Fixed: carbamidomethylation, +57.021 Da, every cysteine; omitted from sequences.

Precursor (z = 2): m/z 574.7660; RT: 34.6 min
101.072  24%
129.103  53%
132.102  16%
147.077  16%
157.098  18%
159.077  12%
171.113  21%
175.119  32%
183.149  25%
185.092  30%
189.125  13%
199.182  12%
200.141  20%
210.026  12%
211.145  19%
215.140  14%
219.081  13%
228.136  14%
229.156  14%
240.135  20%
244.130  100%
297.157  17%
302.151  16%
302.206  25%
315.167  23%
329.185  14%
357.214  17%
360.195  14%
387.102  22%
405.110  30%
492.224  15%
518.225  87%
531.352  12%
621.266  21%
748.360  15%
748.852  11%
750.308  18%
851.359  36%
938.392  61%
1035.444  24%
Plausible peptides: {"IPSTEEMADR": 0.99}
Modified residues: none; Molecular formula: C46H77N13O19S; Theoretical neutral mass: 1147.5179 Da; Precursor mass error: -0.4 ppm; Cleavages seen: 7 of 9; Neutral mass: 1147.517 Da
Fragment matches: y1 175.119, a2 183.149, b2 211.145, y4 492.224, y9(2+) 518.225, y5 621.266, y6 750.308, y7 851.359, y8 938.392, y9 1035.444

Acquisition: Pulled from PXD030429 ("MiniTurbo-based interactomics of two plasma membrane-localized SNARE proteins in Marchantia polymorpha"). The sample was prepared from Marchantia polymorpha. The study sets up miniTurbo-based proximity biotin labelling in the liverwort Marchantia polymorpha, using the plasma membrane SNARE proteins MpSYP12A and MpSYP13B as baits. Streptavidin pulldowns are compared with a Myc co-immunoprecipitation approach to identify candidate interactors of each SNARE. Digestion protease: trypsin. Data were collected with HCD fragmentation on Q Exactive.